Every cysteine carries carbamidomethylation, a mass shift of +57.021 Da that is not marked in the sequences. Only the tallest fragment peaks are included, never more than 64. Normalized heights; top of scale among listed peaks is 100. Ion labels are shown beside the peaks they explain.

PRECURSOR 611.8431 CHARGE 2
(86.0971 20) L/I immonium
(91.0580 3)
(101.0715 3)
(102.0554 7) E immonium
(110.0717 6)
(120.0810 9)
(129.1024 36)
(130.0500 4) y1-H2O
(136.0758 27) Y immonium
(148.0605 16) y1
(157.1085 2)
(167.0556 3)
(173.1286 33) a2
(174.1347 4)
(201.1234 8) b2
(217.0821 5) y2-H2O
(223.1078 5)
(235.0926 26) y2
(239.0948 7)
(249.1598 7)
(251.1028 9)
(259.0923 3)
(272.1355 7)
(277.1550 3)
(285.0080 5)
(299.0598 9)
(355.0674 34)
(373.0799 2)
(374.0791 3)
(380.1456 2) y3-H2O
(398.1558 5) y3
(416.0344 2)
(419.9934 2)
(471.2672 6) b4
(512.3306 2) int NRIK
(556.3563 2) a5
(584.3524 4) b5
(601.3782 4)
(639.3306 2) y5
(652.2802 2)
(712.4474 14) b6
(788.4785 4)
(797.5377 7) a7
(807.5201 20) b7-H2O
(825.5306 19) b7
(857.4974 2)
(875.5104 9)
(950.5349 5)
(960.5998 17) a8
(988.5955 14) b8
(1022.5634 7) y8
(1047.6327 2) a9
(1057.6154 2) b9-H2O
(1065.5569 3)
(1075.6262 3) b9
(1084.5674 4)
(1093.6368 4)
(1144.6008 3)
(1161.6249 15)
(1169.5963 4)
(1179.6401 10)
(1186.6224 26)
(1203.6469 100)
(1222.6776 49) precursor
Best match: TVNRIKLYSE
Estimated confidence: confident
Modifications: none | Molecular formula: C54H91N15O17 | Precursor error: -0.1 ppm | Intensity explained: 47% | Organism: Homo sapiens | Order taken from the database: T1-V2, N3-R4

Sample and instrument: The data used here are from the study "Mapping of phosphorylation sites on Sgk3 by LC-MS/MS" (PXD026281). The sample is from Homo sapiens. The study maps phosphorylation sites on recombinant human Sgk3 kinase purified from two expression hosts, insect Sf9 cells and human HEK 293T cells, to check stimulation loop, turn motif and hydrophobic motif phosphorylation. Each purified protein was digested with GluC and analysed by LC-MS/MS. Experimental condition: strain: HEK 293T cells (expression host); material: purified recombinant Sgk3 protein; extract: GluC digest. Protein digestion was performed with Glu-C. Source instrument: Q Exactive. Processing: isotope clusters collapsed and converted to charge 1; other peaks left as measured.